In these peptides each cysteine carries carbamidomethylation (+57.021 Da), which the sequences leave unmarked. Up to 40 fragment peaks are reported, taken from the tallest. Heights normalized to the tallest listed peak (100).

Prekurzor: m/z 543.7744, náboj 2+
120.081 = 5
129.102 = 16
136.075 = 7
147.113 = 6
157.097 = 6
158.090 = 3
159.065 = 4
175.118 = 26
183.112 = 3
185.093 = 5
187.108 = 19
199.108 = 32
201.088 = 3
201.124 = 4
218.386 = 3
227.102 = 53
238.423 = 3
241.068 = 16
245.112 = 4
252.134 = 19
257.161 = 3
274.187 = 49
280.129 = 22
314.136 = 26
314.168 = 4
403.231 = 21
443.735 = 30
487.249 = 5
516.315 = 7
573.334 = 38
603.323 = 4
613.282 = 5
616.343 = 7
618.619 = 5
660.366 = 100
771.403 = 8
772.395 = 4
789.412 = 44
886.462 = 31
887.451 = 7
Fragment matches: 175.118 -> y1+; 274.187 -> y2+; 403.231 -> y3+; 516.315 -> y4+; 573.334 -> y5+; 660.366 -> y6+; 789.412 -> y7+; 886.462 -> y8+; 443.735 -> y8++; 487.249 -> y9++; 201.088 -> b2+; 158.090 -> y1-NH3+; 257.161 -> y2-NH3+; 771.403 -> y7-H2O+; 280.129 -> b3-H2O+; 157.097 -> internal SP-CO; 185.093 -> internal SP; 199.108 -> internal PE-CO; 227.102 -> internal PE; 314.136 -> internal SPE; 613.282 -> internal PESGLE
Match: [+42.0106]-ASPESGLEVR - 99%
Modifications: acetylation on the N-terminus
Backbone bonds with an ion: 9 of 9
Source protein: Segment polarity protein dishevelled homolog DVL-3 (DVL3, Q92997)
Taxon: Homo sapiens
Order not shown by the fragments: none

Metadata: Sample species: Homo sapiens. Method used for fragmentation: HCD.